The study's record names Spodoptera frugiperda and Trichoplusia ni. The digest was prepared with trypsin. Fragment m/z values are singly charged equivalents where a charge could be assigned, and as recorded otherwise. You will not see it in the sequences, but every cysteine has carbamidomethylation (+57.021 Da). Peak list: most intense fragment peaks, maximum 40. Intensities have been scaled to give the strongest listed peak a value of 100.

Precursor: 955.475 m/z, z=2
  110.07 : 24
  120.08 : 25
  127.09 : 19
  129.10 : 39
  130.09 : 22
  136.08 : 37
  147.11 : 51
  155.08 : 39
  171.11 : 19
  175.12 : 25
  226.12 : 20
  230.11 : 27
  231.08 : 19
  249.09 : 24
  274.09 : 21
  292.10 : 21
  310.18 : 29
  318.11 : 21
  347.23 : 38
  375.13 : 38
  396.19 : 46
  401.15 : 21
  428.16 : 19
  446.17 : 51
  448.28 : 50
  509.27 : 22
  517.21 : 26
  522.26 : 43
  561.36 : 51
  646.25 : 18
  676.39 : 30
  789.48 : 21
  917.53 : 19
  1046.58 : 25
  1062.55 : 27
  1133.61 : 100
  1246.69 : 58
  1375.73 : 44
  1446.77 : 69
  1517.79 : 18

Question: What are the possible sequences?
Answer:
1) GSM(+15.99)TAAEISEQLDLTSIK (99%)

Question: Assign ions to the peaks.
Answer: {"147.11": "y1", "347.23": "y3", "448.28": "y4", "561.36": "y5", "676.39": "y6", "789.48": "y7", "917.53": "y8", "1046.58": "y9", "1133.61": "y10", "1246.69": "y11", "1375.73": "y12", "1446.77": "y13", "1517.79": "y14", "292.10": "b3", "129.10": "y1-H2O", "130.09": "y1-NH3", "274.09": "b3-H2O", "375.13": "b4-H2O", "446.17": "b5-H2O", "517.21": "b6-H2O", "646.25": "b7-H2O", "231.08": "int(M(+15.99)T-H2O)", "249.09": "int(M(+15.99)T)"}